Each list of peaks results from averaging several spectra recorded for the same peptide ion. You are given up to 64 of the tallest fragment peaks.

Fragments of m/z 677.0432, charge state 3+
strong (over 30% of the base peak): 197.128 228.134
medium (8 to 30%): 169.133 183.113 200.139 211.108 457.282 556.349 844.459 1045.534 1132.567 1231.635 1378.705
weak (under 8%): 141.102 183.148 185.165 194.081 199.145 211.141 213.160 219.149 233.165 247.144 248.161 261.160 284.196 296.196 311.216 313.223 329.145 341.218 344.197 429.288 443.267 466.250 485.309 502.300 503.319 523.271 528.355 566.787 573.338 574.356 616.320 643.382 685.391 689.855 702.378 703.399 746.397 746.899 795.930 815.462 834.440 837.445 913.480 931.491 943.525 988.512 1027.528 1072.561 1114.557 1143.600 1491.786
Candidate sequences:
- LNIPVIFVSGGPMEAGKTK[Propionamide] - 60%
- anything else - 40%
Peaks accounted for:
a2 200.139
b2-NH3 211.108
b2 228.134
a3 313.223
b3 341.218
y6-NH3^2 344.197
y3-H2O 429.288
internal PVIF 457.282
internal PVIFV 556.349
internal PVIFVS 643.382
y14^2 746.899

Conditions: The sample was taken from Escherichia coli. The experiment used HCD for fragmentation.